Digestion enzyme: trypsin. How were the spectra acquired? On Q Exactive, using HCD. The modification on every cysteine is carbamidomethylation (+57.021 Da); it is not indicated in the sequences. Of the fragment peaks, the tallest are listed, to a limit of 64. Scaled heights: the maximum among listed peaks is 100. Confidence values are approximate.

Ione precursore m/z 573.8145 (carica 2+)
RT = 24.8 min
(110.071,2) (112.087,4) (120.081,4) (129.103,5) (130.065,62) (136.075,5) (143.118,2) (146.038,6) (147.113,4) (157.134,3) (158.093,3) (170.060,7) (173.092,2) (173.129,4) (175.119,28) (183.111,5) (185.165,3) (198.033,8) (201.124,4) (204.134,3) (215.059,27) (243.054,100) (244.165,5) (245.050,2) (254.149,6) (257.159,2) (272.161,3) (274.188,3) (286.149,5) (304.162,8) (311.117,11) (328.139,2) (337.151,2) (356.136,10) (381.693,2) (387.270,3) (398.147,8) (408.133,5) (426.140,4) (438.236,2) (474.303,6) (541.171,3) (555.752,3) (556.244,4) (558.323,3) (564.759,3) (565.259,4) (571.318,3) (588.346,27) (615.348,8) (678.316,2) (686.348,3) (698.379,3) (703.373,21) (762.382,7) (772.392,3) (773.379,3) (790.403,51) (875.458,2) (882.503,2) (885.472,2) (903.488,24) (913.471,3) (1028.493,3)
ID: VTAIM[+15.9949]GPSGIGK
Confidence in the match: 90%
Error: +2.6 ppm
Intensity explained: 13%
Backbone bonds with an ion: 9 of 11
Identified fragments: y1-18 (129.10), y1 (147.11), a2 (173.13), b2-18 (183.11), b2 (201.12), y2 (204.13), a3 (244.17), b3-18 (254.15), b3 (272.16), y8^2+ (381.69), y9^2+ (438.24), y6 (558.32), y7 (615.35), b7 (686.35), y8-64 (698.38), y8 (762.38), b8 (773.38), y9 (875.46), y10-64 (882.50)